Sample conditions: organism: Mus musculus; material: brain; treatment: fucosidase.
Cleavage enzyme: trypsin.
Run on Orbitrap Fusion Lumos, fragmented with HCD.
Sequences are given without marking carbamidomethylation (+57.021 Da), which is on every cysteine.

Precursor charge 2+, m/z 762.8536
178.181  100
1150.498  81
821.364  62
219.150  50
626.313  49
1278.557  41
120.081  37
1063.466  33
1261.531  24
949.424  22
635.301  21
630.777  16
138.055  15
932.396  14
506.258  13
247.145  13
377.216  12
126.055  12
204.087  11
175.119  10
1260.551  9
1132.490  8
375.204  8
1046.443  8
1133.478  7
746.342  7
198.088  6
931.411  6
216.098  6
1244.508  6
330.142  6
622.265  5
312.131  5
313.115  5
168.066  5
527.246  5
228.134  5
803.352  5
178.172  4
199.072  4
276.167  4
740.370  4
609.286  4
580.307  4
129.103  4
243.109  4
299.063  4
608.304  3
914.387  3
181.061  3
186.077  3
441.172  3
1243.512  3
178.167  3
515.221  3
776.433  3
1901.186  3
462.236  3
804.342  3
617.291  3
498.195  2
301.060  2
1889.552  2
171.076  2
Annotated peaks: Imm-F 120.08 | y1 175.12 | internal QS-H2O 198.09 | internal QS 216.10 | a2 219.15 | internal VQ 228.13 | internal NQ 243.11 | b2 247.15 | y2 276.17 | internal QSN-H2O 312.13 | internal QSN 330.14 | b3 375.20 | y3 377.22 | b4 462.24 | y4 506.26 | y5-H2O 617.29 | y11-H2O^2 630.78 | y5 635.30 | y7-H2O 803.35 | y7-NH3 804.34 | y7 821.36 | y8-H2O 931.41 | y8-NH3 932.40 | y8 949.42 | y9-NH3 1046.44 | y9 1063.47 | y10-H2O 1132.49 | y10-NH3 1133.48 | y10 1150.50 | y11-H2O 1260.55 | y11-NH3 1261.53 | y11 1278.56
Assignment: FVQSNQGEEETTR
Confidence: 99%
Molecular formula: C62H97N19O26